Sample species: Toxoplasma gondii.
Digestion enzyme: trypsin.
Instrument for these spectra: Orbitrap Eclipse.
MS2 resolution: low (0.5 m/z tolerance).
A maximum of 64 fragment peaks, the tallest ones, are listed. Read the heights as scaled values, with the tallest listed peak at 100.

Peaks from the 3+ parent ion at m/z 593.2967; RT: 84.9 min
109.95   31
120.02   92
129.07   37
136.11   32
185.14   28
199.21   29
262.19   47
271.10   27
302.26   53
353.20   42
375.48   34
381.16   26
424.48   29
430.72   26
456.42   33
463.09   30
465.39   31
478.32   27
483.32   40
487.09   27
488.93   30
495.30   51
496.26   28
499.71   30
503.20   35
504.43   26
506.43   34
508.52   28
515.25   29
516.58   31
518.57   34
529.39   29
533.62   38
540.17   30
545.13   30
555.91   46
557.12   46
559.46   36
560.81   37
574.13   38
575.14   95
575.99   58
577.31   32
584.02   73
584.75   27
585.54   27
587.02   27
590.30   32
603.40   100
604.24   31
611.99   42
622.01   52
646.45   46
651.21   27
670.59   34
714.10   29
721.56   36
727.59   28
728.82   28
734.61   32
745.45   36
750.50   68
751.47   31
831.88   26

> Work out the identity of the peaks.
603.40 = y5, 575.14 = y10++, 120.02 = immonium F, 750.50 = y6, 262.19 = y2, 483.32 = b4, 745.45 = b6, 465.39 = b8++, 604.24 = y5 M+1, 751.47 = y6 M+1, 515.25 = b9++, 508.52 = y9-H2O++

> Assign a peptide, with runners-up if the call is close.
QQLLFDPSVFPEDSR
Estimated probability: 99%

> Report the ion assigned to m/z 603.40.
The m/z 603.40 peak is y5, meaning the last 5 residues (PEDSR), charge 1+.